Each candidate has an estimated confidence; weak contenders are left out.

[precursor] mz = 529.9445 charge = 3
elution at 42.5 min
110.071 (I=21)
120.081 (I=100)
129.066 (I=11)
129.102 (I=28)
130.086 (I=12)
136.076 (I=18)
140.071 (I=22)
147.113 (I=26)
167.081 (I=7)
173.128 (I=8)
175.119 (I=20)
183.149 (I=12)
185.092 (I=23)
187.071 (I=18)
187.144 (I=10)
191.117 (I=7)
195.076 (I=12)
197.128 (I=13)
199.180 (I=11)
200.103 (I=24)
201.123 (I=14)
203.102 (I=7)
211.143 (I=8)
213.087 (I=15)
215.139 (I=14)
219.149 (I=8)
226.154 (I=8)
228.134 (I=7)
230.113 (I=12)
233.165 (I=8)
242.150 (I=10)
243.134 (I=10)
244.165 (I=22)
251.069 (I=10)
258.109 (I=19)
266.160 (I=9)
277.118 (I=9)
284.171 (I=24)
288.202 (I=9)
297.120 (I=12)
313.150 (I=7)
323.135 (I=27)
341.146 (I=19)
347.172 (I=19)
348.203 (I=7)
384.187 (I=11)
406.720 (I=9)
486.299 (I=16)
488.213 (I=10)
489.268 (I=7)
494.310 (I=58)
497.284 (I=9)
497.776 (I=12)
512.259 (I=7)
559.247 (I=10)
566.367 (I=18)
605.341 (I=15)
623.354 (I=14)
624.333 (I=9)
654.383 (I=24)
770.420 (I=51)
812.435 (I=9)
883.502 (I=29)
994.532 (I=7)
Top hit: ETQFAQIFEPLHK
Match confidence: high, 99%
Mods: none; Bonds covered: 6 of 12; Source protein: Sister chromatid cohesion protein PDS5 homolog B (PDS5B, Q9NTI5); Residues the ladder does not order: E1-Q6, P10-L11
Assignments: immonium H at 110.071, immonium F at 120.081, y1-18 at 129.102, y1-17 at 130.086, y1 at 147.113, internal PL-28 at 183.149, internal AQ at 200.103, a2 at 203.102, internal PL at 211.143, b2-18 at 213.087, internal TQ at 230.113, internal QI at 242.150, y2-18 at 266.160, internal FE at 277.118, y2 at 284.171, b3-18 at 341.146, internal QFA at 347.172, internal PLH at 348.203, b4-18 at 488.213, y4 at 494.310, y8-18^2 at 497.284, y8-17^2 at 497.776, b5-18 at 559.247, y5-18 at 605.341, y5 at 623.354, y6 at 770.420, y7 at 883.502, y8-17 at 994.532

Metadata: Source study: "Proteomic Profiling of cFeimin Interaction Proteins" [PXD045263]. Biological source: Homo sapiens. The study searches for proteins that bind cFeimin in human skeletal muscle cells. Flag-tagged cFeimin was overexpressed by adenoviral infection in HSkMC cells, pulled down with anti-Flag beads after 48 h of differentiation, and two SDS-PAGE gel regions were analysed by mass spectrometry. Sample conditions: strain: HSkMC; material: skeletal muscle cells; genotype: overexpression of Flag-tagged cFeimin; treatment: adenoviral infection; bait Flag-cFeimin; time: 48 h differentiation; extract: anti-Flag (DYKDDDK) agarose pull-down; fraction: gel region 75-150 kDa. Enzyme used for proteolysis: trypsin. Setup: Orbitrap Fusion, HCD.